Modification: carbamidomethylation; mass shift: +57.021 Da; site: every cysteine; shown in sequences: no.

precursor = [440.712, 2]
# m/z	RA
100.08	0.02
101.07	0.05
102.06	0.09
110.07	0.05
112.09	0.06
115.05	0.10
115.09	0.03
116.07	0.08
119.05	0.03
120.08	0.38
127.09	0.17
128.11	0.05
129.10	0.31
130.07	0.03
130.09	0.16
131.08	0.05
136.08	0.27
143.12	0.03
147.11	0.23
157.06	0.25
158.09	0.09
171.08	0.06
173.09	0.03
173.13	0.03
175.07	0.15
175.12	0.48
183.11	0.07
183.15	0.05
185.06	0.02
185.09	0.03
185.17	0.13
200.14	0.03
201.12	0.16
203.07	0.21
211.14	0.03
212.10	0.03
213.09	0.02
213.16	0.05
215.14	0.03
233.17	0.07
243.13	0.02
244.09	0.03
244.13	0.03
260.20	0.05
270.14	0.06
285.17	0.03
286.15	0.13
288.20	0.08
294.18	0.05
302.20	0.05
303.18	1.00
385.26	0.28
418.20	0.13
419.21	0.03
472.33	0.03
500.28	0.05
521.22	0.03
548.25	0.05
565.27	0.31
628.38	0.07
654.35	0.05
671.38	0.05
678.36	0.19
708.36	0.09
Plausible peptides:
  SDLFDQR: almost certain, 99%
PTMs: none
Calculated mass: 879.4086 Da
Intensity explained: 46%
Bond coverage: 5 of 6
Source protein: Eukaryotic peptide chain release factor subunit 1 (PHATRDRAFT_50796, B7FU01)
Location: 240-246
Taxon: Phaeodactylum tricornutum
Precursor neutral mass: 879.409 Da
Order taken from the database: S1-D2
What each peak is:
- 303.18: y2
- 175.12: y1
- 120.08: immonium F
- 565.27: y4
- 203.07: b2
- 678.36: y5
- 175.07: a2
- 418.20: y3
- 286.15: y2-NH3
- 158.09: y1-NH3
- 112.09: immonium R-NH3
- 101.07: immonium Q
- 548.25: y4-NH3
- 285.17: y2-H2O
- 244.09: int(DQ)
- 185.06: b2-H2O

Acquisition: The sample under study is from Phaeodactylum tricornutum. Sample details: strain: Pt1 CCMP2561; material: cells; time: 7 days. Cleavage enzyme: trypsin. The mass spectrometer used was Q Exactive HF, with HCD as the fragmentation method.